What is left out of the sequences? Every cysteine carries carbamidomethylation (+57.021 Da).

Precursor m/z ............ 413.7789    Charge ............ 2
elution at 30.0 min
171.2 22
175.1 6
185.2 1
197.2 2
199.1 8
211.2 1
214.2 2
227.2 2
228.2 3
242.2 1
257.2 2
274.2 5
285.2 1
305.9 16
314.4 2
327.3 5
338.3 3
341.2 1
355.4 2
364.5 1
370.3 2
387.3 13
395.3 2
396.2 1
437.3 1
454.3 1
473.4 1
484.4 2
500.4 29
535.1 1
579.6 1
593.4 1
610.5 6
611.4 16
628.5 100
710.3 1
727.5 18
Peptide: VVQILVR
ID confidence: confident, 99%
Modifications: none
Calculated monoisotopic mass: 825.5436 Da
Precursor mass error: -0.5 ppm
Matched intensity: 82%
Observed mass: 825.543 Da
Peak identities:
171.2 22 [a_2]
175.1 6 [y_1]
185.2 1 [?]
197.2 2 [?]
199.1 8 [b_2]
211.2 1 [?]
214.2 2 [?]
227.2 2 [?]
228.2 3 [?]
242.2 1 [?]
257.2 2 [y_2-NH3]
274.2 5 [y_2]
285.2 1 [?]
305.9 16 [?]
314.4 2 [?]
327.3 5 [b_3]
338.3 3 [?]
341.2 1 [?]
355.4 2 [?]
364.5 1 [?]
370.3 2 [y_3-NH3]
387.3 13 [y_3]
395.3 2 [?]
396.2 1 [?]
437.3 1 [?]
454.3 1 [?]
473.4 1 [?]
484.4 2 [?]
500.4 29 [y_4]
535.1 1 [?]
579.6 1 [?]
593.4 1 [?]
610.5 6 [y_5-H2O]
611.4 16 [y_5-NH3]
628.5 100 [y_5]
710.3 1 [?]
727.5 18 [y_6]

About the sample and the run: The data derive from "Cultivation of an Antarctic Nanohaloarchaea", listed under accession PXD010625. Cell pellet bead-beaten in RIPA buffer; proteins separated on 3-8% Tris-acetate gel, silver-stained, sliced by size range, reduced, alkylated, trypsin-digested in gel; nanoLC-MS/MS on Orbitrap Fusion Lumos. Sample conditions: run type: fraction series; organism: Candidatus Nanohaloarchaeum antarcticus with Halorubrum lacusprofundi (enrichment co-culture); material: cells (whole cell protein extract); extract: SDS-PAGE gel slice, in-gel trypsin digest; fraction: gel slice 95-175 kDa. Proteolysis was carried out with trypsin. Acquired on Orbitrap Fusion Lumos. Expect fragment mass errors of up to 0.5 m/z.